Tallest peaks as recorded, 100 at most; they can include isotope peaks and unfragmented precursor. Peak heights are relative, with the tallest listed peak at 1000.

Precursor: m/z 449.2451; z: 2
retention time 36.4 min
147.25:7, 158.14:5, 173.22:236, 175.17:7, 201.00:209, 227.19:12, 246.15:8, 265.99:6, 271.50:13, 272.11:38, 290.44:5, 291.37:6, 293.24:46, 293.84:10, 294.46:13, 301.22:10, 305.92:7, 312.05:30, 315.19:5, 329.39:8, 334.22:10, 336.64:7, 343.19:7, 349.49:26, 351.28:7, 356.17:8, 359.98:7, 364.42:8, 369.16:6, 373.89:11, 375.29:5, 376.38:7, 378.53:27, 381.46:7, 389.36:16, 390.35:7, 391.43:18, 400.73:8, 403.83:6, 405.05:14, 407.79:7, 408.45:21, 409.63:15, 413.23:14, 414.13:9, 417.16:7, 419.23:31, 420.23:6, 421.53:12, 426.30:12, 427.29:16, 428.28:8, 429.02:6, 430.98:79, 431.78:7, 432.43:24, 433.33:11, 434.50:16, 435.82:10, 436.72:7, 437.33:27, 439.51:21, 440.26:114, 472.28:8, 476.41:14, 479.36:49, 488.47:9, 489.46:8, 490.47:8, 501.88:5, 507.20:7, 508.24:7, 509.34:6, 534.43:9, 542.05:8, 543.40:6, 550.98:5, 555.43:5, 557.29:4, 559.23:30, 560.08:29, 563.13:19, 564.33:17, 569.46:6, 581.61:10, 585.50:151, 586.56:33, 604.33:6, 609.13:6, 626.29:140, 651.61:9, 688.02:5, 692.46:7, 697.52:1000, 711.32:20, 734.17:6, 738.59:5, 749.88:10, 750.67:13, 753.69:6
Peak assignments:
* 173.22 = a_2
* 201.00 = b_2
* 272.11 = b_3
* 408.45 = y_3
* 419.23 = b_4
* 420.23 = b_4 isotope
* 440.26 = p-H2O++
* 479.36 = y_4
* 626.29 = y_5
* 697.52 = y_6
Possible peptides:
* SIAFANFK - 0.99
Theoretical neutral mass: 896.4756 Da
Error: +0.0 ppm
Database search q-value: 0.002
Cleavage: one end was not made by the enzyme
Order not shown by the fragments: S1-I2, N6-K8

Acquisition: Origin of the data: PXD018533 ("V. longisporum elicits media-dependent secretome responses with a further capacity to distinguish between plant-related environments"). organism=Verticillium longisporum. The study compares the secreted proteins (exoproteome) of the vascular plant pathogen Verticillium longisporum grown in different media, including non-plant media, pectin-rich simulated xylem medium and xylem sap extracted from Brassica napus. Pre-grown mycelium was shifted into each medium for four days, and supernatant proteins were analysed by gel-based label-free LC-MS/MS. The sample: strain: Vl43; material: culture supernatant (exoproteome); medium: simulated xylem medium; time: 4 days in test medium after 4 days pre-culture. Digestion: trypsin. The instrument in this experiment was LTQ Orbitrap Velos; ions were fragmented by CID. Fragment masses are of low resolution, good to about 0.5 m/z.